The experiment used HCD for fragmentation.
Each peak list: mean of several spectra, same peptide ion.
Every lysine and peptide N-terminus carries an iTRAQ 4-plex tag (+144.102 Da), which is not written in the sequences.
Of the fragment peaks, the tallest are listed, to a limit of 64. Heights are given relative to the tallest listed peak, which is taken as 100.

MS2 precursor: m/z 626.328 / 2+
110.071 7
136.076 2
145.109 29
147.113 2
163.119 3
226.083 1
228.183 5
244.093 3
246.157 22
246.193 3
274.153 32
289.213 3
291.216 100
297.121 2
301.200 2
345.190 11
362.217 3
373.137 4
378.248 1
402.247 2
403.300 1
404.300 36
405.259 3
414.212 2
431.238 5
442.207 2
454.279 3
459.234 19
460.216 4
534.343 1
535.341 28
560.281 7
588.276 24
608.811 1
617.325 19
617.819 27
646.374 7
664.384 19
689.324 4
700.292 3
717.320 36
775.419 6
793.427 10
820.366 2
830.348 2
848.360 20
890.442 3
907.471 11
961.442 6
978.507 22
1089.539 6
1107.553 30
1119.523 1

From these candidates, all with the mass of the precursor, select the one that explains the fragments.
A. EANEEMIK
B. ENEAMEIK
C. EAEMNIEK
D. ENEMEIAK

A (EANEEMIK).

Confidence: 0.99
Fragment ions:
145.11: tag ion
226.08: int. NE-18
244.09: int. NE
246.16: a1
274.15: b1
291.22: y1
345.19: b2
373.14: int. NEE
404.30: y2
431.24: a3
442.21: b3-17
459.23: b3
535.34: y3
560.28: a4
588.28: b4
617.33: prec-18^2+
617.82: prec-17^2+
646.37: y4-18
664.38: y4
689.32: a5
700.29: b5-17
717.32: b5
775.42: y5-18
793.43: y5
820.37: a6
830.35: b6-18
848.36: b6
890.44: y6-17
907.47: y6
961.44: b7
978.51: y7